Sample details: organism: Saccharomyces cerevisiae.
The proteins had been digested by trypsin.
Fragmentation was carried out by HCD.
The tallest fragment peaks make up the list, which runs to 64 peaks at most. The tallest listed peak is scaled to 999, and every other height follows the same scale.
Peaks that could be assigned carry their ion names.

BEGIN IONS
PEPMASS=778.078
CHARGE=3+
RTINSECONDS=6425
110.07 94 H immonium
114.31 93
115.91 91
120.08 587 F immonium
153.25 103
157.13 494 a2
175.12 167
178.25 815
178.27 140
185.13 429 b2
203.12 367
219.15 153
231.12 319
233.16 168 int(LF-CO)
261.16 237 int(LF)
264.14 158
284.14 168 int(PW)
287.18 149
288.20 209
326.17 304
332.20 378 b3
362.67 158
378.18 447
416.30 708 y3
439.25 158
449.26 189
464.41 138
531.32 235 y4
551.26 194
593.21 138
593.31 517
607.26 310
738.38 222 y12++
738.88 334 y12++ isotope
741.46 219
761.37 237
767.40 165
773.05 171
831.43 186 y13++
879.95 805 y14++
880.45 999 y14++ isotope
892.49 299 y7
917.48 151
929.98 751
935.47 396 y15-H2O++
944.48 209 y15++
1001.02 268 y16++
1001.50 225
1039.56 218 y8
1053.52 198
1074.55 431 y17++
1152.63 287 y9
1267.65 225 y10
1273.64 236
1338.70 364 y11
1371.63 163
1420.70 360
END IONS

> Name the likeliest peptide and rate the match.
ALFLEPWHADIFDFVDIRK (high, 99%)

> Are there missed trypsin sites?
No cut occurred after R18, so the count is 1.

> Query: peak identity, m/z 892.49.
m/z 892.49 = y7; the last 7 residues (DFVDIRK), charge 1+.

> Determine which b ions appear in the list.
b2 and b3.

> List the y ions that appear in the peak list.
y3, y4, y7, y8, y9, y10, y11, y12, y13, y14, y15, y16 and y17.